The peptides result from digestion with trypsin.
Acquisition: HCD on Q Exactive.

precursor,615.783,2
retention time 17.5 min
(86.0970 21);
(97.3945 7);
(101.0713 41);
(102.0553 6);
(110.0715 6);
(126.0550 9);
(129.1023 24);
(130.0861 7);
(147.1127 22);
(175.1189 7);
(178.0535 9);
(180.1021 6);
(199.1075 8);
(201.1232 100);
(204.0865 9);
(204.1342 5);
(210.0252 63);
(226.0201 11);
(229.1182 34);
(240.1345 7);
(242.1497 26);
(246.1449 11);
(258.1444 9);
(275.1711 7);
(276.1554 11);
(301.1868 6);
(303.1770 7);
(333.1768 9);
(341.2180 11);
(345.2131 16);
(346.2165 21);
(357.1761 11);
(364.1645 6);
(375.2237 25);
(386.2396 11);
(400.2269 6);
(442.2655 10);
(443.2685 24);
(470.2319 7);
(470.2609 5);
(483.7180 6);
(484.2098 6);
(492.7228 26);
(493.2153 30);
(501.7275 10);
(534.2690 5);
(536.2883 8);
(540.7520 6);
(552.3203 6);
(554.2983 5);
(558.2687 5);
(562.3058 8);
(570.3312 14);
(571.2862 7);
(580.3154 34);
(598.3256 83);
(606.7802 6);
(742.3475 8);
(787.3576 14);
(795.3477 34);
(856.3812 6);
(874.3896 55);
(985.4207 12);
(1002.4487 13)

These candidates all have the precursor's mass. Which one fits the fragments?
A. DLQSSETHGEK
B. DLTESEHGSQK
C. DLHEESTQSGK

Answer: A
Matched b and y ion counts: 12 for A, 6 for B and 6 for C.

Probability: 0.99
Peak annotations: 201.1232 a2 | 874.3896 y8 | 101.0713 Imm-Q | 229.1182 b2 | 493.2153 y9-17^2 | 242.1497 internal LQ | 492.7228 y9-18^2 | 129.1023 y1-18 | 147.1127 y1 | 86.0970 Imm-L/I | 787.3576 y7 | 1002.4487 y9 | 985.4207 y9-17 | 357.1761 b3 | 276.1554 y2 | 501.7275 y9^2 | 333.1768 y3 | 258.1444 y2-18 | 571.2862 y5 | 470.2319 y4 | 130.0861 y1-17 | 110.0715 Imm-H | 102.0553 Imm-E | 606.7802 parent-18^2 | 856.3812 y8-18 | 558.2687 y10^2